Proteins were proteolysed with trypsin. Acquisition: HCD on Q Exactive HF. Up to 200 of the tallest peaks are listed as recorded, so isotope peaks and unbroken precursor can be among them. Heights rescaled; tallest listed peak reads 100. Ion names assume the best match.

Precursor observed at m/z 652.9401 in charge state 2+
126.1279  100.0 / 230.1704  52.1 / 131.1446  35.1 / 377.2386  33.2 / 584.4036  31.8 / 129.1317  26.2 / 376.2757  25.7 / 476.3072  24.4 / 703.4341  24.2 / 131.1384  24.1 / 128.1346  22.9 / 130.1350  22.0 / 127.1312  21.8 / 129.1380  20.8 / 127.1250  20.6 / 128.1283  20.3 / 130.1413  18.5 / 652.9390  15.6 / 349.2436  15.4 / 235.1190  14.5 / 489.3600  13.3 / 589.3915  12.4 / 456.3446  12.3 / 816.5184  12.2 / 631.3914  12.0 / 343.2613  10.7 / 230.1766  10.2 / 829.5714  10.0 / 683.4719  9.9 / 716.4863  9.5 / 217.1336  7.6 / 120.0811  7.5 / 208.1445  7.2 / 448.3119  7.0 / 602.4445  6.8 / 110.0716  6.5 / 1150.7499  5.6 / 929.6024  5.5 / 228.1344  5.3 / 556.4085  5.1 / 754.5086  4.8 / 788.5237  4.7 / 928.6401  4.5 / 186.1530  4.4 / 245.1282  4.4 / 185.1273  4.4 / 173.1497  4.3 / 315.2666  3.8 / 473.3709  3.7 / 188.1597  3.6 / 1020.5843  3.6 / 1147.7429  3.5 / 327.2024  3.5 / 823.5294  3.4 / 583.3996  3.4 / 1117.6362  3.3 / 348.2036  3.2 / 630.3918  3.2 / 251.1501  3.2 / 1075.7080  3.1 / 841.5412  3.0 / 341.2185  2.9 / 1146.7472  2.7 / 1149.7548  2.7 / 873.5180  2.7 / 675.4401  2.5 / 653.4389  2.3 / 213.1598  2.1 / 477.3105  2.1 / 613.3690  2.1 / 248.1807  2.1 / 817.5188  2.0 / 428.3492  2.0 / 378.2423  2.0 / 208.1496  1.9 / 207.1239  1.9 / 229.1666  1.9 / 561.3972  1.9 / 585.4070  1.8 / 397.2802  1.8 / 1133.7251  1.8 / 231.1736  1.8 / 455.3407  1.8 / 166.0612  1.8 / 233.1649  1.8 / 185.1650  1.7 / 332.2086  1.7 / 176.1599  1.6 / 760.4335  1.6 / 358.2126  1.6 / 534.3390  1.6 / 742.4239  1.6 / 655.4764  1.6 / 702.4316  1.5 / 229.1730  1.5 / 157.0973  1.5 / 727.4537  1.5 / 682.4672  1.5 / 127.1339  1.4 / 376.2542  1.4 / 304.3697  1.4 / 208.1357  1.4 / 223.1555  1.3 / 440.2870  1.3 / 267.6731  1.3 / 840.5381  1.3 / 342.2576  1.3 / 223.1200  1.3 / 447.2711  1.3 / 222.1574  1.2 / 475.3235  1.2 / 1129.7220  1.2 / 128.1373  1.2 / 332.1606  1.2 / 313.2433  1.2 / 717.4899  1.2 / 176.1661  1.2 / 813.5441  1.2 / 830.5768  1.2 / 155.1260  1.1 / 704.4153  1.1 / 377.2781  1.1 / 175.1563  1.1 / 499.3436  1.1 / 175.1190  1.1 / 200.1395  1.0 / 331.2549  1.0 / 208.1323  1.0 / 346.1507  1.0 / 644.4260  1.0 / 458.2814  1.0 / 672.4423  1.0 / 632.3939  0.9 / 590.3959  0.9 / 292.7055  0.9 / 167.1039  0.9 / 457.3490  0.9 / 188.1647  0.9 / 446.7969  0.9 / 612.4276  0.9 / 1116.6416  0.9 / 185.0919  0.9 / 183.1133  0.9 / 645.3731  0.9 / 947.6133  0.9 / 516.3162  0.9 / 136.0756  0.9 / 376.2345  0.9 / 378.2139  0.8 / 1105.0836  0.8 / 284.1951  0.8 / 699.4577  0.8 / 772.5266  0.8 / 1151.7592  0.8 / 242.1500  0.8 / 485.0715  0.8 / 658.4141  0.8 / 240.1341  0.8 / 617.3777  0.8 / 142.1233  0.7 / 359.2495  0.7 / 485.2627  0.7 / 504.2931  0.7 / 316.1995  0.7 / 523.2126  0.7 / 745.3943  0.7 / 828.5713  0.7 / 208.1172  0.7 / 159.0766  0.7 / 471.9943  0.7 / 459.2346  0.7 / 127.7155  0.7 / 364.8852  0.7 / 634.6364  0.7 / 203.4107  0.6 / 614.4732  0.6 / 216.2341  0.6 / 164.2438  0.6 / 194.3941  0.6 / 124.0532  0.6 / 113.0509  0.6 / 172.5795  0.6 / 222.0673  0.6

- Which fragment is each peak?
  376.2757 y(1); 489.3600 y(2); 602.4445 y(3); 716.4863 y(4); 829.5714 y(5); 928.6401 y(6); 377.2386 b(1); 476.3072 b(2); 589.3915 b(3); 703.4341 b(4); 816.5184 b(5); 929.6024 b(6); 359.2495 y(1)-NH3; 699.4577 y(4)-NH3; 349.2436 a(1); 448.3119 a(2); 561.3972 a(3); 675.4401 a(4); 788.5237 a(5); 644.4260 parent-NH3²⁺; 652.9390 parent²⁺; 327.2024 int. VLN; 341.2185 int. LNL; 440.2870 int. VLNL; 120.0811 immonium F; 230.1704 tag ion; 126.1279 tag reporter; 127.1250 tag reporter; 127.1312 tag reporter; 127.1339 tag reporter; 128.1283 tag reporter; 128.1346 tag reporter; 128.1373 tag reporter; 129.1317 tag reporter; 129.1380 tag reporter; 130.1350 tag reporter; 130.1413 tag reporter; 131.1384 tag reporter; 131.1446 tag reporter; 231.1736 tag ion isotope; 377.2781 y(1) isotope; 378.2423 b(1) isotope; 477.3105 b(2) isotope; 590.3959 b(3) isotope; 653.4389 parent²⁺ isotope; 717.4899 y(4) isotope; 817.5188 b(5) isotope; 830.5768 y(5) isotope

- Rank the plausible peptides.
  (tmt)-FVLNLIK(tmt)
Posterior probability: 99%

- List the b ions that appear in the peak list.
  b1, b2, b3, b4, b5 and b6.

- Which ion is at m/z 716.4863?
  m/z 716.4863 corresponds to y(4), i.e. the last 4 residues (NLIK), charge 1+.